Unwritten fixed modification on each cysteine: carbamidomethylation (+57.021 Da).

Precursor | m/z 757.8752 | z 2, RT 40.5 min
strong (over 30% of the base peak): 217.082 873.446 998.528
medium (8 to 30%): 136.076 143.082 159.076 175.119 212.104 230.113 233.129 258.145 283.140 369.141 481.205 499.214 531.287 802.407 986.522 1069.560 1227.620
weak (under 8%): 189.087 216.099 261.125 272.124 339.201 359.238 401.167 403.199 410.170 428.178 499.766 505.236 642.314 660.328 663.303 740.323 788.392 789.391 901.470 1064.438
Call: SEAGTAPLQEGDALR
Est. probability: 99%
Modifications: none; Chemical formula: C62H103N19O25; Calculated mass: 1513.7372 Da; Precursor error: -0.9 ppm; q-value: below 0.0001; Species: Paracoccus denitrificans; Measured neutral mass: 1513.736 Da; Residues the ladder does not order: S1-E2, G4-T5, G11-D12, A13-L14
Ions assigned: 998.528 [y9] | 217.082 [b2] | 175.119 [y1] | 1069.560 [y10] | 499.214 [b6-18] | 212.104 [int AGT-18] | 159.076 [int GT] | 1227.620 [y12] | 230.113 [int AGT] | 531.287 [y5] | 359.238 [y3] | 499.766 [y9^2] | 189.087 [a2] | 339.201 [int PLQ] | 901.470 [y8] | 428.178 [b5-18] | 660.328 [y6] | 642.314 [y6-18] | 788.392 [y7] | 789.391 [y7 iso1]
Likely co-fragmented peptide: AAEEQIAGAEAEAVR (2+, m/z 757.88): 143.082 [b2] | 272.124 [b3] | 401.167 [b4] | 802.407 [y8] | 873.446 [y9] | 986.522 [y10]

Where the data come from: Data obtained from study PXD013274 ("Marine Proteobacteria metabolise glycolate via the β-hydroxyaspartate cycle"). Sample from Paracoccus denitrificans PD1222. Protease: trypsin. Source instrument: Q Exactive.